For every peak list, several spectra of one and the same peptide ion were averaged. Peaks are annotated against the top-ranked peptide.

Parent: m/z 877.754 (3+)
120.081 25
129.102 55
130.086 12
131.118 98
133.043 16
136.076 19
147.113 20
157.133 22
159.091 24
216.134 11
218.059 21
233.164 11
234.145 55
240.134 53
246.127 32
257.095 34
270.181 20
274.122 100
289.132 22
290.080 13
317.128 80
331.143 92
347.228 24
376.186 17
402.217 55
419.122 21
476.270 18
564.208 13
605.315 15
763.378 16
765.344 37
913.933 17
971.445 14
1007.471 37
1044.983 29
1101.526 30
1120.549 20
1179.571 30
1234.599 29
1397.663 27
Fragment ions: [(147.113, "y1 +K"), (234.145, "y2 +S"), (347.228, "y3 +I"), (476.270, "y4 +E"), (605.315, "y5 +E"), (765.344, "y6 +C(cam)"), (1007.471, "y8 +EL"), (1120.549, "y9 +L"), (763.378, "y12++ +KYN"), (913.933, "y14++ +WD"), (971.445, "y15++ +D"), (1044.983, "y16++ +F"), (1101.526, "y17++ +I"), (1179.571, "y19++ +GV"), (274.122, "b2 +LC(cam)"), (331.143, "b3 +G"), (1234.599, "b10"), (1397.663, "b11 +Y"), (129.102, "y1-H2O"), (130.086, "y1-NH3"), (216.134, "y2-H2O"), (246.127, "a2"), (218.059, "int. C(cam)G"), (270.181, "int. GVI"), (290.080, "int. C(cam)E"), (317.128, "int. C(cam)GV"), (376.186, "int. IFD"), (419.122, "int. C(cam)EE"), (564.208, "int. FDWD"), (120.081, "Imm-F"), (133.043, "Imm-C(cam)"), (136.076, "Imm-Y"), (159.091, "Imm-W")]
Assignment: LC(cam)GVIFDWDKYNLELC(cam)EEISK (very strong)
Modified residues: carbamidomethylation on C2 and carbamidomethylation on C16
Molecular formula: C118H179N27O37S2
Monoisotopic mass: 2630.2397 Da
Matched intensity: 77%
Stretches of unproven order: L1-C2, W8-D9, E14-L15

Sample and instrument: This sample is of Escherichia coli origin. MS2 fragmentation method: HCD.